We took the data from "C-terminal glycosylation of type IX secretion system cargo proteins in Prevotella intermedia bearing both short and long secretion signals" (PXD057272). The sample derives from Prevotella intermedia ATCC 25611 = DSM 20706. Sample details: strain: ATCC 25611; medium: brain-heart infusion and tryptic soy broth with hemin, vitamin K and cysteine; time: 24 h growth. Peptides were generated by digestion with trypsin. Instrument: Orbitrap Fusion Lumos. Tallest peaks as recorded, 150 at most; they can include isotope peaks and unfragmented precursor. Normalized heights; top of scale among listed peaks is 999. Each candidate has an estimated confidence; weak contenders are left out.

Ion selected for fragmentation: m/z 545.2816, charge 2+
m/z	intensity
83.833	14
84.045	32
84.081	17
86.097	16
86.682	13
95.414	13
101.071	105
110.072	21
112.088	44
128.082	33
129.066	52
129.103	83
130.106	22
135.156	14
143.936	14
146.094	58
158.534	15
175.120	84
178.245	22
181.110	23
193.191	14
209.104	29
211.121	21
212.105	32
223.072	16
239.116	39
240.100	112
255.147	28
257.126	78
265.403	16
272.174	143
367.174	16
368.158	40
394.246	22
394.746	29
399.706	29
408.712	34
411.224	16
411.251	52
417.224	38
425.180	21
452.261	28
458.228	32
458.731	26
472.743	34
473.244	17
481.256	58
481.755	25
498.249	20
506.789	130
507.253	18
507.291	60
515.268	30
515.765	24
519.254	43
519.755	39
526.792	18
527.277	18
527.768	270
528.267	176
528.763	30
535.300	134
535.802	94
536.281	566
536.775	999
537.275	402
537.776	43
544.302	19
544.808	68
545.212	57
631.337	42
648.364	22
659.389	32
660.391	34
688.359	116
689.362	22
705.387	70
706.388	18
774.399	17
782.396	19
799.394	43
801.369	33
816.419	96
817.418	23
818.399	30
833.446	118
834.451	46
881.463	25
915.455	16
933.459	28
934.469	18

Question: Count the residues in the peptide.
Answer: It has 9 residues.

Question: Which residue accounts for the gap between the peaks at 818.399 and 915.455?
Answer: Spacing 97.056 -> proline (P), residue mass 97.053.

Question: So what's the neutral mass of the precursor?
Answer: The calculation (m/z − 1.00728) × 2 returns 1088.549 Da.

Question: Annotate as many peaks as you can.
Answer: [(175.120, "y(1)+"), (272.174, "y(2)+"), (648.364, "y(5)+"), (705.387, "y(6)+"), (833.446, "y(7)+"), (417.224, "y(7)++"), (481.256, "y(8)++"), (257.126, "b(2)+"), (818.399, "b(7)+"), (915.455, "b(8)+"), (458.228, "b(8)++"), (255.147, "y(2)-NH3+"), (411.251, "y(3)-NH3+"), (631.337, "y(5)-NH3+"), (688.359, "y(6)-NH3+"), (816.419, "y(7)-NH3+"), (408.712, "y(7)-NH3++"), (472.743, "y(8)-NH3++"), (239.116, "b(2)-H2O+"), (240.100, "b(2)-NH3+"), (367.174, "b(3)-H2O+"), (368.158, "b(3)-NH3+"), (425.180, "b(4)-NH3+"), (801.369, "b(7)-NH3+"), (101.071, "a(1)+"), (536.281, "precursor-H2O++"), (536.775, "precursor-NH3++"), (84.045, "Q-NH3 immonium"), (112.088, "R-NH3 immonium"), (458.731, "b(8)++ M+1"), (473.244, "y(8)-NH3++ M+1"), (481.755, "y(8)++ M+1"), (537.275, "precursor-NH3++ M+1"), (537.776, "precursor-NH3++ M+2"), (689.362, "y(6)-NH3+ M+1"), (706.388, "y(6)+ M+1"), (817.418, "y(7)-NH3+ M+1"), (834.451, "y(7)+ M+1")]

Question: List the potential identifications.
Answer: QQQGGYRPR (99%)